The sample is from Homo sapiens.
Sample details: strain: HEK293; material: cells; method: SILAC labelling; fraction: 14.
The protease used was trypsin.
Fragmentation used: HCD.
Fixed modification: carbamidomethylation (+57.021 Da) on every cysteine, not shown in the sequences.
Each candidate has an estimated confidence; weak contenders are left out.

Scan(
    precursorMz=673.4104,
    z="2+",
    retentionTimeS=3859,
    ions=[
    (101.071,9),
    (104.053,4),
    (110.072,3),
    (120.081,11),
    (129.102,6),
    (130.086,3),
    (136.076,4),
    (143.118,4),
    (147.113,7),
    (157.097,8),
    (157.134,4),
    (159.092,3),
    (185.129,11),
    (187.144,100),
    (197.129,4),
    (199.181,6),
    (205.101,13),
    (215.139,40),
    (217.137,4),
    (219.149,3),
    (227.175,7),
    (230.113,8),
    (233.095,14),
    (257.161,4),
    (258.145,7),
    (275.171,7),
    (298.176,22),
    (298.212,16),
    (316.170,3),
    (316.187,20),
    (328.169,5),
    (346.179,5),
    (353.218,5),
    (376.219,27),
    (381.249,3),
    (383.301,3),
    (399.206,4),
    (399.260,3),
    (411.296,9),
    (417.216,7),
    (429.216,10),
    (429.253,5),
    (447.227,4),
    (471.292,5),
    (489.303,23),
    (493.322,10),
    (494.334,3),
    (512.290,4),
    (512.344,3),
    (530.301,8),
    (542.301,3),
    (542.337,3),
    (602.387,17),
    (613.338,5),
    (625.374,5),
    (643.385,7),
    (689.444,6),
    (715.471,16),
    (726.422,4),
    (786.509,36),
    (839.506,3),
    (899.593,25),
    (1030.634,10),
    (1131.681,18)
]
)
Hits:
1. TLTMIALILTQK (99%)
Mods: none
Monoisotopic mass: 1344.8051 Da
Matched intensity: 84%
From protein: Transcription termination factor 2 (TTF2, Q9UNY4)
Residues: 603-614
Measured neutral mass: 1344.806 Da
Order not shown by the fragments: T1-L2
Assigned peaks: 101.07 = Q immonium; 104.05 = M immonium; 129.10 = y1-H2O; 130.09 = y1-NH3; 147.11 = y1; 157.13 = IA-CO internal; 185.13 = IA internal; 187.14 = a2; 197.13 = b2-H2O; 199.18 = LI-CO internal; 205.10 = TM-CO internal; 215.14 = b2; 227.18 = LI internal; 230.11 = TQ internal; 233.10 = TM internal; 257.16 = y2-H2O; 258.15 = y2-NH3; 275.17 = y2; 298.18 = b3-H2O; 298.21 = IAL internal; 316.17 = MIA internal; 316.19 = b3; 328.17 = LTM-H2O internal; 346.18 = LTM internal; 376.22 = y3; 411.30 = IALI internal; 417.22 = TMIA internal; 429.22 = b4-H2O; 429.25 = MIAL internal; 447.23 = b4; 471.29 = y4-H2O; 489.30 = y4; 542.30 = b5-H2O; 602.39 = y5; 613.34 = b6-H2O; 715.47 = y6; 726.42 = b7-H2O; 786.51 = y7; 839.51 = b8-H2O; 899.59 = y8; 1030.63 = y9; 1131.68 = y10